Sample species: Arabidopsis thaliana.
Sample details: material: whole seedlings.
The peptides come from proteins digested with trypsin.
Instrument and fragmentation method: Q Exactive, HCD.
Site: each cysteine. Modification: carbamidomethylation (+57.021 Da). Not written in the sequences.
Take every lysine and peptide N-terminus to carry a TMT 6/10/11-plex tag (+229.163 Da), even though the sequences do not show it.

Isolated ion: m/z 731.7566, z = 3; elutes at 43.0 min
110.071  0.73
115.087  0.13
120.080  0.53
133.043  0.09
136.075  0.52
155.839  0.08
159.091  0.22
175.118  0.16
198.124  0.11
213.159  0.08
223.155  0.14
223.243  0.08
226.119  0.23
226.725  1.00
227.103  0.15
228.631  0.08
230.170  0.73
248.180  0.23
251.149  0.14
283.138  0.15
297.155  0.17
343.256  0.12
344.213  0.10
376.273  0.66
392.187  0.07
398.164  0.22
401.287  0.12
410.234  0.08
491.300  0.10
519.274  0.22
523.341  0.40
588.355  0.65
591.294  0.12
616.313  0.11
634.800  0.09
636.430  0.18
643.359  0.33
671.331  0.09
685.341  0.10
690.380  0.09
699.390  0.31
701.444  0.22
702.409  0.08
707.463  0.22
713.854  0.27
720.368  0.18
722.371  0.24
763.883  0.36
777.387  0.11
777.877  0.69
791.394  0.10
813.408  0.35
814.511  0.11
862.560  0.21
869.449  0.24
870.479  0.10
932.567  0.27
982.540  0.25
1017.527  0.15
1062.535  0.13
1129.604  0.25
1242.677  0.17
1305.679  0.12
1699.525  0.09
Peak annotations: 110.07 = immonium H, 120.08 = immonium F, 230.17 = tag ion, 283.14 = internal GQP, 343.26 = b1, 376.27 = y1, 398.16 = internal DGQP, 491.30 = y2, 588.36 = y3, 643.36 = b4, 690.38 = b10++, 701.44 = y4, 814.51 = y5, 869.45 = b6, 982.54 = b7, 1129.60 = b8, 1242.68 = b9
Potential peptides:
1) LDGQPELFIHIIPDK - 0.99
Mods: only the fixed ones; Precursor mass error: -6.0 ppm; Share of listed intensity explained: 37%; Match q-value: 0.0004; Measured neutral mass: 2192.248 Da